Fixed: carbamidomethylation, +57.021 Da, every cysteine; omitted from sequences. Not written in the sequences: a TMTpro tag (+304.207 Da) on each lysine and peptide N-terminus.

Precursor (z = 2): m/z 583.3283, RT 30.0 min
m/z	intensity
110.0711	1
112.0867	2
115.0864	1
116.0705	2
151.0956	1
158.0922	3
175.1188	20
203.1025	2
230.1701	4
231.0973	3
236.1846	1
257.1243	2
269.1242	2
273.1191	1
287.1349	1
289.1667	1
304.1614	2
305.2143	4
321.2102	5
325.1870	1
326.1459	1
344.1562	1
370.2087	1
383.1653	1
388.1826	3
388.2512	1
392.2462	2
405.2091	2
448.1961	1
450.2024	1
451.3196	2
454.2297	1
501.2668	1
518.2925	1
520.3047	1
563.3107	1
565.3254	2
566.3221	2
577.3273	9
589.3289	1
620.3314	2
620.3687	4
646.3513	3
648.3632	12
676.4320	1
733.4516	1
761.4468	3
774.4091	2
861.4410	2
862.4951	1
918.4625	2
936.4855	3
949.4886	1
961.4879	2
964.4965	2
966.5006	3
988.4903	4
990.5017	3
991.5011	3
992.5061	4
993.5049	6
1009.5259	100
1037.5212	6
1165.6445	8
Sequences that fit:
1. SQGAITER, 99%
Formula: C42[13C]7H85N13[15N]2O17; Monoisotopic mass: 1164.6423 Da; Precursor error: -0.3 ppm; Matched intensity: 33%; Cleavages seen: 7 of 7; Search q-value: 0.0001; Protein match: Receptor expression-enhancing protein 3 (Reep3, Q99KK1); Residues the ladder does not order: none
Assignments: 175.1188 = y1, 304.1614 = y2, 405.2091 = y3, 518.2925 = y4, 589.3289 = y5, 646.3513 = y6, 774.4091 = y7, 392.2462 = b1, 520.3047 = b2, 577.3273 = b3, 648.3632 = b4, 761.4468 = b5, 862.4951 = b6, 158.0922 = y1-NH3, 287.1349 = y2-NH3, 388.1826 = y3-NH3, 501.2668 = y4-NH3, 620.3687 = a4, 733.4516 = a5, 1165.6445 = precursor, 257.1243 = int(QGA), 370.2087 = int(QGAI), 112.0867 = Imm-R-NH3, 305.2143 = tag ion

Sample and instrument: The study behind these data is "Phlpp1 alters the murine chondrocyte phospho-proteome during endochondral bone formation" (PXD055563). The sample originates from Mus musculus. Sample details: material: chondrocytes; extract: total protein (unenriched); fraction: 04. Proteins were digested with trypsin. The mass spectrometer was Orbitrap Fusion Lumos.